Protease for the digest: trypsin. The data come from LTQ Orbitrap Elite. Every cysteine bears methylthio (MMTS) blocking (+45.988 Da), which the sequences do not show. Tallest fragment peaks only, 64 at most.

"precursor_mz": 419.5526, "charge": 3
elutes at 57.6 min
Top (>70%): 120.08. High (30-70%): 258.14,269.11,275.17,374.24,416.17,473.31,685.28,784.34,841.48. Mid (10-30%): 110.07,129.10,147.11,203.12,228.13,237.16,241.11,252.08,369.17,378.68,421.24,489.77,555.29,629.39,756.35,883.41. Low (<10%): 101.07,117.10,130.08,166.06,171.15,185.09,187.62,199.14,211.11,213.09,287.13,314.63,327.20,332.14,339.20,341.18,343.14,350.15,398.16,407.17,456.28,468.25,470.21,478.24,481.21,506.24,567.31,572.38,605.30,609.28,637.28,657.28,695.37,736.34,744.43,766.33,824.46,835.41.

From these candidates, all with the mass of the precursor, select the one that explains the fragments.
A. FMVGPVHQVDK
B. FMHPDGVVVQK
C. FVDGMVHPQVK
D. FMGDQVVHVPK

The peptide is FMHPDGVVVQK (B). Count of matched b and y ions: 3 for A, 18 for B, 6 for C and 3 for D.

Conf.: 99%
What each peak is:
mz,ion
110.07,immonium H
120.08,immonium F
147.11,y1+
171.15,int VV-CO
187.62,y3++
199.14,int VV
228.13,int VQ
237.16,y4++
241.11,int MH-CO
258.14,y2-NH3+
269.11,int MH
275.17,y2+
314.63,b5++
327.20,int VVQ
343.14,b6++
350.15,int HPD
369.17,int PDGV
374.24,y3+
398.16,b3-H2O+
407.17,int HPDG
416.17,b3+
421.24,y8++
456.28,y4-NH3+
468.25,int PDGVV
473.31,y4+
489.77,y9++
555.29,y10++
567.31,int PDGVVV
572.38,y5+
657.28,a6+
685.28,b6+
744.43,y7+
756.35,a7+
766.33,b7-H2O+
784.34,b7+
824.46,y8-NH3+
841.48,y8+
883.41,b8+